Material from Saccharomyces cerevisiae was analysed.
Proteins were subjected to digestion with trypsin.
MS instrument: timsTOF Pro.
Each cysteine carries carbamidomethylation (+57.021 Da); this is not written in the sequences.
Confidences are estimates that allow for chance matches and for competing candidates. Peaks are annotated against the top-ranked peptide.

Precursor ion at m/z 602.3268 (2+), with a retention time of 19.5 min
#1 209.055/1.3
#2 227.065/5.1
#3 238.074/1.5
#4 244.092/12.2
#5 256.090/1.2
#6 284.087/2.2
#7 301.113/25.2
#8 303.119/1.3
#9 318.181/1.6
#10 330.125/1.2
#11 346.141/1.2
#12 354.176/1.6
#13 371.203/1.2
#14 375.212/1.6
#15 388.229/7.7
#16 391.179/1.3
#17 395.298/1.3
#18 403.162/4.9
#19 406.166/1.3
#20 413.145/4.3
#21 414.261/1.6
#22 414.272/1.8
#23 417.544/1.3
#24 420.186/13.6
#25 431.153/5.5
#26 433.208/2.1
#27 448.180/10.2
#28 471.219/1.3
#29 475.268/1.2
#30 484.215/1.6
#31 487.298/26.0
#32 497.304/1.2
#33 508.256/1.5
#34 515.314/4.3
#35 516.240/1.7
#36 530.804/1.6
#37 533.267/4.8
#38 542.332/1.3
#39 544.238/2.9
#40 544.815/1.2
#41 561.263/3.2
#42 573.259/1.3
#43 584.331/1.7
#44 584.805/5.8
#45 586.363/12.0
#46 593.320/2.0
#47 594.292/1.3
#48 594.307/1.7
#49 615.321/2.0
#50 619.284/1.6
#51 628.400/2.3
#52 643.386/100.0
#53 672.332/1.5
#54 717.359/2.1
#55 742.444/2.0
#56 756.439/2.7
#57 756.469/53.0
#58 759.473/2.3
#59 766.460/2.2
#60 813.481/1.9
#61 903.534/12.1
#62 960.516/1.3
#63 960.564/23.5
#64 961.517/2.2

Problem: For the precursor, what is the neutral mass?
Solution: 1202.639 Da = 2 × (m/z − 1.00728).

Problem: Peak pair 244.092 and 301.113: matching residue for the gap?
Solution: The gap comes to 57.021. The residue that fits is glycine (G), residue mass 57.021.

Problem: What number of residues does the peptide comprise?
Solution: A total of 11 residues.

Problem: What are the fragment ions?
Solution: 388.23 (y3), 487.30 (y4), 586.36 (y5), 643.39 (y6), 756.47 (y7), 903.53 (y8), 960.56 (y9), 544.82 (y10²⁺), 244.09 (b2), 301.11 (b3), 448.18 (b4), 561.26 (b5), 717.36 (b7), 371.20 (y3-NH3), 227.07 (b2-NH3), 284.09 (b3-NH3), 431.15 (b4-NH3), 544.24 (b5-NH3), 420.19 (a4), 533.27 (a5), 593.32 (precursor-H2O²⁺), 318.18 (internal-GFL)

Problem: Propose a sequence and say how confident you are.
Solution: DQGFLGVVNVR [0.99]

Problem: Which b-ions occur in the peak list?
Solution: b2, b3, b4, b5 and b7.